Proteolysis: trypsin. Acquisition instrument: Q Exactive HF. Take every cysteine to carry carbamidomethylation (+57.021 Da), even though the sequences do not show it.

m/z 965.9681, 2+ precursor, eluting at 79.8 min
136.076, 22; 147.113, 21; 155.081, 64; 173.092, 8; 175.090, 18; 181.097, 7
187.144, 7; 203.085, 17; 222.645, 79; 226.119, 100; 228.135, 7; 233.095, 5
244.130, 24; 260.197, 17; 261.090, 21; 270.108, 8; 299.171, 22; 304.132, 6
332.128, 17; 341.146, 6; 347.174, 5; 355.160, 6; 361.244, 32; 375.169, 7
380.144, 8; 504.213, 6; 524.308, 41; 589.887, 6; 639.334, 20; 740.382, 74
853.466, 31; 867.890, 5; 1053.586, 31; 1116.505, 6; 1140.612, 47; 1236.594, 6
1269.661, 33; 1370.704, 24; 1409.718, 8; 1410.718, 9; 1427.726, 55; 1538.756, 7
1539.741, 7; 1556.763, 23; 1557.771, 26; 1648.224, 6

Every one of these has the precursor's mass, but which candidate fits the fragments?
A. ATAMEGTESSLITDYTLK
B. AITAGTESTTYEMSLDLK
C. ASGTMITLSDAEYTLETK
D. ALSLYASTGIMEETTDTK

Candidate A. In terms of matched b and y ions, the counts are 17 for A, 2 for B, 1 for C and 1 for D.

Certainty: 99%
Marked peaks:
147.11: y1
260.20: y2
361.24: y3
524.31: y4
639.33: y5
740.38: y6
853.47: y7
1053.59: y9
1140.61: y10
1269.66: y11
1370.70: y12
1427.73: y13
1556.76: y14
173.09: b2
244.13: b3
375.17: b4
504.21: b5
1409.72: y13-H2O
1538.76: y14-H2O
1539.74: y14-NH3
155.08: b2-H2O
226.12: b3-H2O
347.17: a4
175.09: int(AM-CO)
203.09: int(AM)
233.10: int(ME-CO)
261.09: int(ME)
304.13: int(TAM)
332.13: int(AME)
380.14: int(TDY)
136.08: imm Y
1410.72: y13-H2O iso1
1557.77: y14 iso1